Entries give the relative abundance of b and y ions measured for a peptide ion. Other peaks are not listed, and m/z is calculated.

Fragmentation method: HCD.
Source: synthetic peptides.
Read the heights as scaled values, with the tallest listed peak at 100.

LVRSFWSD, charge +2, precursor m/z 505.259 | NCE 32
134.045	58	y1
213.160	7	b2
221.077	96	y2
369.261	15	b3
395.224	8	b6++
407.156	6	y3
438.740	17	b7++
456.293	14	b4
603.361	81	b5
789.441	100	b6
797.358	34	y6
876.473	25	b7
896.426	12	y7

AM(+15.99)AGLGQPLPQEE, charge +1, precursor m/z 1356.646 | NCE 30
219.080	4	b2
290.117	4	b3
347.138	7	b4
405.162	3	y3
460.222	11	b5
502.214	100	y4
517.244	5	b6
615.298	5	y5
645.302	14	b7
712.351	36	y6
742.355	7	b8
855.439	15	b9

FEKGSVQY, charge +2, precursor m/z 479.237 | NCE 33
182.081	100	y1
275.137	2	b5++
277.118	13	b2
310.140	7	y2
388.701	2	b7++
405.213	24	b3
462.235	4	b4
549.267	21	b5
553.262	3	y5
648.335	28	b6
681.357	10	y6
776.394	10	b7
810.399	4	y7

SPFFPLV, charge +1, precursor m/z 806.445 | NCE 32
185.092	19	b2
231.170	10	y2
328.223	63	y3
332.160	100	b3
475.292	17	y4
479.229	33	b4
576.282	5	b5
689.366	4	b6

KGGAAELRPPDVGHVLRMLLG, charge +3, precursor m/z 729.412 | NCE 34
186.124	7	b2
189.123	9	y2
314.182	5	b4
385.219	5	b5
392.227	5	b8++
469.784	7	y8++
514.262	2	b6
546.793	14	b11++
547.829	5	y10++
627.346	2	b7
693.368	7	b14++
702.395	14	y13++
742.902	2	b15++
780.446	5	y14++
783.447	2	b8
801.502	7	y7
836.988	23	y15++
901.509	12	y16++
937.027	19	y17++
972.546	7	y18++
995.582	2	y9
999.557	2	b19++
1001.057	28	y19++
1029.568	100	y20++
1092.580	2	b11
1094.650	14	y10
1403.783	2	y13

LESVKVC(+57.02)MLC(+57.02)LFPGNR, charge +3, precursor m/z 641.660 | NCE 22
222.122	14	y4++
243.134	25	b2
295.656	10	y5++
346.183	2	y3
408.718	2	b7++
429.234	3	b4
432.213	17	y7++
443.236	100	y4
474.238	8	b8++
488.755	6	y8++
530.780	10	b9++
590.305	54	y5
610.795	35	b10++
667.337	21	b11++
703.389	38	y6
740.872	16	b12++
747.873	8	y12++
797.407	2	y13++
816.428	3	b7
840.923	68	y14++
863.419	36	y7
905.444	11	y15++
947.469	17	b8
976.503	2	y8
1060.553	16	b9
1220.584	8	b10
1333.668	8	b11

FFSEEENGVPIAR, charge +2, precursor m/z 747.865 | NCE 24
175.119	5	y1
246.156	7	y2
295.144	20	b2
359.240	2	y3
382.176	8	b3
456.293	100	y4
511.219	4	b4
555.361	5	y5
600.796	4	y11++
612.383	17	y6
640.261	4	b5
674.331	4	y12++
726.426	19	y7
769.304	3	b6
855.468	20	y8
883.347	2	b7
940.368	3	b8
984.511	17	y9
1039.437	10	b9
1113.553	9	y10
1200.585	34	y11

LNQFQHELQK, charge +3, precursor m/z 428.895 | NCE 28
147.113	18	y1
228.134	13	b2
275.171	6	y2
327.682	6	y5++
356.193	2	b3
388.255	9	y3
391.711	5	y6++
449.214	2	b7++
465.246	20	y7++
503.261	1	b4
517.298	12	y4
529.275	19	y8++
586.296	100	y9++
654.357	21	y5
782.416	9	y6
897.421	5	b7
929.484	19	y7

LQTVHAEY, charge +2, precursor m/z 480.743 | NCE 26
182.081	49	y1
242.150	49	b2
343.198	2	b3
424.201	6	y7++
519.220	22	y4
579.325	4	b5
618.288	9	y5
719.336	100	y6
779.405	21	b7
847.394	21	y7

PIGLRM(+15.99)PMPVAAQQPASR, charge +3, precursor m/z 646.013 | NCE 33
175.119	10	y1
211.144	16	b2
215.624	5	y4++
262.151	4	y2
268.166	16	b3
269.179	3	b5++
333.188	4	y3
342.697	40	b6++
391.223	22	b7++
430.241	59	y4
456.743	28	b8++
505.270	13	b9++
512.780	6	y10++
537.351	5	b5
554.804	9	b10++
558.299	23	y5
590.323	8	b11++
684.386	15	b6
686.358	29	y6
757.395	41	y7
828.432	76	y8
863.448	24	y16++
912.479	30	b8
919.990	7	y17++
927.501	16	y9
1024.553	100	y10
1108.601	3	b10
1179.638	3	b11
1250.675	3	b12
1252.647	4	y12

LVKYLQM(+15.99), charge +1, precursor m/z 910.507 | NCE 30
213.160	14	b2
294.112	40	y2
341.255	30	b3
407.196	26	y3
504.318	100	b4
570.259	25	y4
617.402	57	b5
698.354	45	y5
745.461	26	b6

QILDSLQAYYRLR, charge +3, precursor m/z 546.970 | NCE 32
175.119	5	y1
242.150	4	b2
288.203	1	y2
385.719	1	y5++
421.238	4	y6++
485.267	10	y7++
541.809	12	y8++
585.325	68	y9++
642.838	81	y10++
699.380	100	y11++
755.922	7	y12++
770.431	2	y5
841.468	2	y6

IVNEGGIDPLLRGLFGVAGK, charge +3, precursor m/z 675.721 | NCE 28
147.113	2	y1
204.134	5	y2
213.160	32	b2
275.171	7	y3
327.203	12	b3
431.261	3	y5
456.245	5	b4
513.267	1	b5
578.330	2	y6
614.382	48	y12++
671.896	16	y13++
728.438	5	y14++
748.435	1	y8
756.948	18	y15++
785.459	80	y16++
798.399	1	b8
849.981	28	y17++
904.536	1	y9
907.002	100	y18++
956.536	10	y19++
1227.757	6	y12

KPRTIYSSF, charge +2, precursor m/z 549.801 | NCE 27
166.086	78	y1
226.155	3	b2
253.118	82	y2
340.150	16	y3
380.229	19	b6++
382.256	3	b3
423.745	42	b7++
467.261	100	b8++
483.304	3	b4
485.753	4	y8++
503.214	8	y4
596.388	25	b5
759.451	61	b6
846.483	50	b7
873.446	8	y7
933.515	42	b8
970.499	70	y8